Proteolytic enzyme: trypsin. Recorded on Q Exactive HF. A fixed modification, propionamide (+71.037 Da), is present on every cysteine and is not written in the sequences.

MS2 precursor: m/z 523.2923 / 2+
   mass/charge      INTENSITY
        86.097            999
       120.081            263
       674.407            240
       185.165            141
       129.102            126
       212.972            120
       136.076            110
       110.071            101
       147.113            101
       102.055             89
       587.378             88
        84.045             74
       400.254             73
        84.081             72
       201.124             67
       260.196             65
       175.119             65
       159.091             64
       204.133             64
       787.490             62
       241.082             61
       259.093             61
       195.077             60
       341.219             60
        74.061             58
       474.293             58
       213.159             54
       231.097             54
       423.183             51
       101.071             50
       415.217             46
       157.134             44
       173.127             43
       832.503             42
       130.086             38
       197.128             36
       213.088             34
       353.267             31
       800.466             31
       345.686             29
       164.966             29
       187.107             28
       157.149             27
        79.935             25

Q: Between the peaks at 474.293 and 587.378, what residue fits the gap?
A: The gap is 113.085, which matches leucine or isoleucine (L/I), residue mass 113.084.

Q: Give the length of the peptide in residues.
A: 9 residues in total.

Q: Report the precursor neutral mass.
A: The m/z less the proton mass (1.00728), all multiplied by 2, is 1044.570 Da.

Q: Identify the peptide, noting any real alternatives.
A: EEISIDVLK (very strong)

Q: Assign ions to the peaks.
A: E-H2O immonium (84.045); K-NH3 immonium (84.081); L/I immonium (86.097); a1 (102.055); y1-H2O (129.102); y1-NH3 (130.086); y1 (147.113); internal IS-CO (173.127); internal VL-CO (185.165); internal IS (201.124); internal VL (213.159); a2 (231.097); b2-H2O (241.082); b2 (259.093); y2 (260.196); internal SIDV (415.217); y4 (474.293); y5 (587.378); y6 (674.407); y7 (787.490)

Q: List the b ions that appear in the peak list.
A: b2.

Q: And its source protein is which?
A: Nuclear pore complex protein (NUP107, E1BDU0), residues 566 to 574.

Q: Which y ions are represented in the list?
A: y1, y2, y4, y5, y6 and y7.